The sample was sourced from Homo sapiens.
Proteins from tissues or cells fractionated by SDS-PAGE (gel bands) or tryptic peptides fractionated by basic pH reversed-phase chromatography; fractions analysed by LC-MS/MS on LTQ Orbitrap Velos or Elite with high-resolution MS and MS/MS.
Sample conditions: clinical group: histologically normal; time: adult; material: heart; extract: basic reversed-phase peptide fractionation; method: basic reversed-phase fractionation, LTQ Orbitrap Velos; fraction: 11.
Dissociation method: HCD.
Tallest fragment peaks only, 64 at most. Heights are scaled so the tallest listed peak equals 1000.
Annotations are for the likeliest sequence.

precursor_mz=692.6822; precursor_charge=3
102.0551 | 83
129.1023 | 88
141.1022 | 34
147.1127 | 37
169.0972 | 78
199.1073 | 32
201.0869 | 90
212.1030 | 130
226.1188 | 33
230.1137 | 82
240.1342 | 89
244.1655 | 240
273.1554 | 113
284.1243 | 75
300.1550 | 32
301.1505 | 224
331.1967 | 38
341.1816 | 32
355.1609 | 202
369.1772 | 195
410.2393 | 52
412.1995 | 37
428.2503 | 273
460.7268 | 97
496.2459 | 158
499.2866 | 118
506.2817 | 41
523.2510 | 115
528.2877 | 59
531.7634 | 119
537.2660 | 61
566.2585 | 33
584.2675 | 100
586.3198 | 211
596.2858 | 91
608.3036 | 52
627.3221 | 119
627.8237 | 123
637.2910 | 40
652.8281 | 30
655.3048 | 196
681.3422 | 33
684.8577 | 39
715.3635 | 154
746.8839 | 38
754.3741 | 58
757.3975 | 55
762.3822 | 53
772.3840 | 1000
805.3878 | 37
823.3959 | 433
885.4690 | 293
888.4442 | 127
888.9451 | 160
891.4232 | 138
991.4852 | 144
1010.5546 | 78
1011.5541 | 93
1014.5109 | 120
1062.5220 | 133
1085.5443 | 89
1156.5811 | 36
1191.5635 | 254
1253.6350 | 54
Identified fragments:
y1 +K 147.11
y2 +P 244.17
y3 +S 331.20
y4 +P 428.25
y5 +A 499.29
y6 +S 586.32
y7 +E 715.36
y8 +G 772.38
y9 +L 885.47
y10 +E 1014.51
y11 +A 1085.54
y12 +A 1156.58
y13 +P 1253.64
y13^2 627.32
y16^2 +APA 746.88
y19^2 +PGE 888.44
b3 +ATG 230.11
b4 +A 301.15
b7 +PGE 584.27
b8 +A 655.30
b10 +PA 823.40
b12 +PA 991.49
b13 +A 1062.52
b14 +E 1191.56
y1-18 129.10
y4-18 410.24
y8-18 754.37
b3-18 212.10
b7-18 566.26
b8-18 637.29
b10-18 805.39
a4 273.16
internal-AP-28 141.10
internal-AP 169.10
internal-EA 201.09
internal-GAP 226.12
internal-APA 240.13
internal-PGE 284.12
internal-ELG 300.16
internal-APGE 355.16
internal-EAPA 369.18
internal-PGEAPA 523.25
internal-PAPAAE 537.27
imm E 102.06
y13^2 iso1 627.82
y19^2 iso1 888.95
Best match: ATGAPGEAPAPAAELGESAPSPK
Posterior probability: 99%
Other possibilities: none close
Modifications: none
Chemical formula: C89H142N24O33
Mass error: +3.7 ppm
Protein match: Myosin-binding protein C, cardiac-type (MYBPC3, Q14896)
Position in protein: 113-135
Species: Homo sapiens
Observed mass: 2075.025 Da
Residues the ladder does not order: A1-G3, P5-E7, P9-A10